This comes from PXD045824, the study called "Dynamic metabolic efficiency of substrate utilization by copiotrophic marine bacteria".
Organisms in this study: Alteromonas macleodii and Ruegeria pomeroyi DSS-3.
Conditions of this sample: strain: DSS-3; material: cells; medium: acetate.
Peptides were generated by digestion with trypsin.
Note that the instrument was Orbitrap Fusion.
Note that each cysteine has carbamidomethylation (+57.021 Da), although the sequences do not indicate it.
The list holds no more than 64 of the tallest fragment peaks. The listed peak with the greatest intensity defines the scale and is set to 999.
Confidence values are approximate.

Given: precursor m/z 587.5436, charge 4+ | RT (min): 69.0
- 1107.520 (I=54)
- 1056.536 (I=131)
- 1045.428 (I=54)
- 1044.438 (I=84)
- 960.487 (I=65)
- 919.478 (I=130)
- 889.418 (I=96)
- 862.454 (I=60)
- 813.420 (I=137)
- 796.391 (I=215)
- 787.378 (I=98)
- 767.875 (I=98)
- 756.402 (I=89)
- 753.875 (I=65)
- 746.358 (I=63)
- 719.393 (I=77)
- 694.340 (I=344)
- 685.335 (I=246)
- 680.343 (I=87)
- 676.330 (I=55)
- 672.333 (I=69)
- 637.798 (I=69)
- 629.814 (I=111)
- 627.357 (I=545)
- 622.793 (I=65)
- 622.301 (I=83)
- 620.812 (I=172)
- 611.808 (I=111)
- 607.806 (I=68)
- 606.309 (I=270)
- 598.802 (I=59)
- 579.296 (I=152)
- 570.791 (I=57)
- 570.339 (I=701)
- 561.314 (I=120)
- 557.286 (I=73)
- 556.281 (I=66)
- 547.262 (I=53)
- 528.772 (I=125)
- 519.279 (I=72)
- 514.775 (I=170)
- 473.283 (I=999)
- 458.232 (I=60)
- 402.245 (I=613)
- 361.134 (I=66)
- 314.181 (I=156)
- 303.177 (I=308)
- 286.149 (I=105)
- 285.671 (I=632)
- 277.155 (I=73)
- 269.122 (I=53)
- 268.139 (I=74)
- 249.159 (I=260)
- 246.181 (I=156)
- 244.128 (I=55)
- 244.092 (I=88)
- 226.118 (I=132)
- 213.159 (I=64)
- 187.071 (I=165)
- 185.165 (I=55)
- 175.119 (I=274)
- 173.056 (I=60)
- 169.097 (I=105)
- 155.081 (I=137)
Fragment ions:
y1	175.119
y2	303.177
y3	402.245
y4	473.283
y5	570.339
y5^2	285.671
y6	627.357
y6^2	314.181
y7	756.402
y8	813.420
y9	960.487
b2	277.155
b4	561.314
b7	862.454
b8	919.478
b9	1056.536
b9^2	528.772
b10^2	579.296
b11^2	629.814
b12^2	694.340
b13^2	767.875
b14^2	796.391
b16^2	889.418
y2-17	286.149
y12-17^2	637.798
b11-18^2	620.812
b12-18^2	685.335
b14-18^2	787.378
a2	249.159
internal-GP	155.081
internal-PA	169.097
internal-GE	187.071
internal-GPA	226.118
internal-GEG	244.092
Ranking:
#1 IYQRPFGGHTTEFGEGPAVQR (prob. 0.99)
Elemental formula: C105H155N31O31 | Error: -2.2 ppm | Matched intensity: 76% | Bonds covered: 16 of 20 | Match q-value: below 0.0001 | Organism: Ruegeria pomeroyi | Precursor neutral mass: 2346.145 Da | Order not fixed by the main ion series: I1-Y2, Q3-R4, P5-G7